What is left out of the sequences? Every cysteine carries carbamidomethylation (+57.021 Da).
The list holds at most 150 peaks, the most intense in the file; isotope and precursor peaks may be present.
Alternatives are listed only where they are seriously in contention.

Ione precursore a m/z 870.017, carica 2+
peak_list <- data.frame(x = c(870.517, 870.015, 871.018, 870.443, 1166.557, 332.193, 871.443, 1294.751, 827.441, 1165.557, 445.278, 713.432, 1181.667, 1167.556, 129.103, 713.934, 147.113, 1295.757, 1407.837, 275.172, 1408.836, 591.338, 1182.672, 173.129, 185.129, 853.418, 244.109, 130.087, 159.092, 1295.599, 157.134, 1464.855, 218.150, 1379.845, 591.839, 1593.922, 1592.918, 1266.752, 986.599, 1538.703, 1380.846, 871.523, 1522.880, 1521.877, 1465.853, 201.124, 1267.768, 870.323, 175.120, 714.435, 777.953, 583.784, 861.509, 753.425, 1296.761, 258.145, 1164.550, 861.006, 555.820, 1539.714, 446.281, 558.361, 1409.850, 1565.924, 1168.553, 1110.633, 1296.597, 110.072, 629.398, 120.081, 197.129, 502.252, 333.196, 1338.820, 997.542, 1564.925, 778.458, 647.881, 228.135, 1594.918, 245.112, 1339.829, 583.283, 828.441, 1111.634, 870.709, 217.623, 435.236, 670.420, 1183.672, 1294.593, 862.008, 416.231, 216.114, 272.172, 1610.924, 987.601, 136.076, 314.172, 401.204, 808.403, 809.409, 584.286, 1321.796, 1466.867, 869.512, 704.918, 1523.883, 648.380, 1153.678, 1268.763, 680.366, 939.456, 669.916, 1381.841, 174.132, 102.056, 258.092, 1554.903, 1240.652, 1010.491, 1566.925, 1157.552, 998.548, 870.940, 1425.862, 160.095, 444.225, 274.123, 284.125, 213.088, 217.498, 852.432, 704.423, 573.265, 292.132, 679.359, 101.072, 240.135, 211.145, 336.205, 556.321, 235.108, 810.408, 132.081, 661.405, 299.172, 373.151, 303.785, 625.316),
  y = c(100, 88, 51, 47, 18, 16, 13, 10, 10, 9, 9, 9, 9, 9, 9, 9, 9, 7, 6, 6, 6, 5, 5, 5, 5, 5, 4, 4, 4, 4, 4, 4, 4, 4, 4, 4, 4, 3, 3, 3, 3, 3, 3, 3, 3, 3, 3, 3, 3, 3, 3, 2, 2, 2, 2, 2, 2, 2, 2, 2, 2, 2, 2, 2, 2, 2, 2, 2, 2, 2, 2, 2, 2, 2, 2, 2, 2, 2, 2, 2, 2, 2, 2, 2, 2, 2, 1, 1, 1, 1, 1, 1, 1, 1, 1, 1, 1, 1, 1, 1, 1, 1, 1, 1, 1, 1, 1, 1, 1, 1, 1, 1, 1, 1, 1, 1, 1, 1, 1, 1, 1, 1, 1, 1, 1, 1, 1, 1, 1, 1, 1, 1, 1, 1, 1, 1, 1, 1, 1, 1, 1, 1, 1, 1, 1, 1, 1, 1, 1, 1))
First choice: ALESPVRPFLAILGGAK
Assignment confidence: 0.99
Alternatives: none found
Formula: C81H135N21O21
Theoretical neutral mass: 1738.0141 Da
Matched intensity: 71%
From protein: Phosphoglycerate kinase (LOC116299999, A0A6P8IBD6)
Location: 198-214
Neutral mass: 1738.019 Da
Residues whose order the peaks leave open: A1-L2, P5-R7, P8-F9
Matched peaks:
147.113: y1+
218.150: y2+
275.172: y3+
332.193: y4+
445.278: y5+
558.361: y6+
629.398: y7+
986.599: y10+
1338.820: y13+
669.916: y13++
1425.862: y14+
713.432: y14++
1554.903: y15+
777.953: y15++
185.129: b2+
314.172: b3+
401.204: b4+
753.425: b7+
997.542: b9+
1110.633: b10+
555.820: b10++
1181.667: b11+
591.338: b11++
1294.751: b12+
647.881: b12++
1407.837: b13+
704.423: b13++
1464.855: b14+
1521.877: b15+
1592.918: b16+
129.103: y1-H2O+
130.087: y1-NH3+
201.124: y2-NH3+
258.145: y3-NH3+
1321.796: y13-NH3+
661.405: y13-NH3++
704.918: y14-NH3++
157.134: a2+
1153.678: a11+
1266.752: a12+
1379.845: a13+
1564.925: a16+
861.006: precursor-H2O++
870.015: precursor++
197.129: internal PV
228.135: internal LGG
299.172: internal LGGA
102.056: imm(E)
120.081: imm(F)
333.196: y4+ M+1
446.281: y5+ M+1
556.321: b10++ M+1
591.839: b11++ M+1
648.380: b12++ M+1
670.420: y13++ M+1
713.934: y14++ M+1
714.435: y14++ M+2
778.458: y15++ M+1
861.509: precursor-H2O++ M+1
862.008: precursor-H2O++ M+2
870.517: precursor++ M+1
871.018: precursor++ M+2
871.523: precursor++ M+3
987.601: y10+ M+1
998.548: b9+ M+1
1111.634: b10+ M+1
1182.672: b11+ M+1
1183.672: b11+ M+2
1295.757: b12+ M+1
1296.761: b12+ M+2
1339.829: y13+ M+1
1380.846: a13+ M+1
1381.841: a13+ M+2
1408.836: b13+ M+1
1409.850: b13+ M+2
1465.853: b14+ M+1
1466.867: b14+ M+2
1522.880: b15+ M+1
1523.883: b15+ M+2
1565.924: a16+ M+1
1566.925: a16+ M+2
1593.922: b16+ M+1
1594.918: b16+ M+2

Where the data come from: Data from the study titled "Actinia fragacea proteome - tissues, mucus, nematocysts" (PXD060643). Species sampled: Actinia fragacea. Conditions of this sample: extract: SDT buffer protein extract, trypsin digest. The protease used was trypsin. Run on Q Exactive HF, fragmented with HCD.